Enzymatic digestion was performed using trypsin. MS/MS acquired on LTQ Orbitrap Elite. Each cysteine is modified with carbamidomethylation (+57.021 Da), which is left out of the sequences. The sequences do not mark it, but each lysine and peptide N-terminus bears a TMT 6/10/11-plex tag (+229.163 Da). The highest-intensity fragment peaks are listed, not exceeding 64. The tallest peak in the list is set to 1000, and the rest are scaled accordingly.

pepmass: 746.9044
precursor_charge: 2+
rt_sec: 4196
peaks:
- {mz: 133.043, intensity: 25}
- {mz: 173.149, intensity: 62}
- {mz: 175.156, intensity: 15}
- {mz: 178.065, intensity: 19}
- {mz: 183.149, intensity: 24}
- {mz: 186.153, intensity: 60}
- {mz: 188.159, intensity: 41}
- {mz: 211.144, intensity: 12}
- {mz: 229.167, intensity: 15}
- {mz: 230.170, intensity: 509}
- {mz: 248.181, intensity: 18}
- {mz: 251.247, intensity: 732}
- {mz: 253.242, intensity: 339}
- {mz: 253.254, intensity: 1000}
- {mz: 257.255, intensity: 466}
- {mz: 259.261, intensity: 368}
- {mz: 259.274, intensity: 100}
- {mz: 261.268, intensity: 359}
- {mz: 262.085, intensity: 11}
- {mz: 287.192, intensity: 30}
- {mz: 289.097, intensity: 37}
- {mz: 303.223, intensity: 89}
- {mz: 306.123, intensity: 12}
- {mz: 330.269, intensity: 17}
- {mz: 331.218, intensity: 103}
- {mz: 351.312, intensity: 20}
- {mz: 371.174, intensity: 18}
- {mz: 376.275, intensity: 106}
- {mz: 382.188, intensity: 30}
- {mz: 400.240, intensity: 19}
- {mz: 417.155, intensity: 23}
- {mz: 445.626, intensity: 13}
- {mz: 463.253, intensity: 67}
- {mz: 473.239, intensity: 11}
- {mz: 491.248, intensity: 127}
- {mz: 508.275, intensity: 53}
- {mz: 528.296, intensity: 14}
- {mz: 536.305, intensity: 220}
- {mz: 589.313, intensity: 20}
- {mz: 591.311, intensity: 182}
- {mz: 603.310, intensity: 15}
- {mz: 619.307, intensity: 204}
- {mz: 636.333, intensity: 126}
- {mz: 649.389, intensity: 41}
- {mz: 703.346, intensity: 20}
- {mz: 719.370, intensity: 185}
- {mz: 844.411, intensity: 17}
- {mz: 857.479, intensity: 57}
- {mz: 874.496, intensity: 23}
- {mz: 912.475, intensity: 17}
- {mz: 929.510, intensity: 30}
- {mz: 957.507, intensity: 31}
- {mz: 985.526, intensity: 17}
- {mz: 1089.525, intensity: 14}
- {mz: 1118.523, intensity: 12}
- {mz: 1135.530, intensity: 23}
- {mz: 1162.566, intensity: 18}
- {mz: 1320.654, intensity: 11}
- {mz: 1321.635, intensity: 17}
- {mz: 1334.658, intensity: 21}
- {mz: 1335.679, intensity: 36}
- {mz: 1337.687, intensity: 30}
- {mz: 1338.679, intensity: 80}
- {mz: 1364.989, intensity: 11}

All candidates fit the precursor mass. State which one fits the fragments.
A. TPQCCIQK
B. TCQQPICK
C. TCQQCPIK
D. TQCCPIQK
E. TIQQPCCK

Best fit: B
The matched b and y ions number 2 for A, 9 for B, 5 for C, 4 for D and 4 for E.

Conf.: almost certain
Peak identities: 376.28: y1 +K | 536.31: y2 +C | 649.39: y3 +I | 874.50: y5 +QP | 331.22: b1 +T | 491.25: b2 +C | 619.31: b3 +Q | 844.41: b5 +QP | 957.51: b6 +I | 857.48: y5-NH3 | 985.53: y6-NH3 | 473.24: b2-H2O | 303.22: a1 | 463.25: a2 | 591.31: a3 | 929.51: a6 | 371.17: internal-PIC | 417.16: internal-CQQ | 133.04: imm(C(cam)) | 230.17: tag ion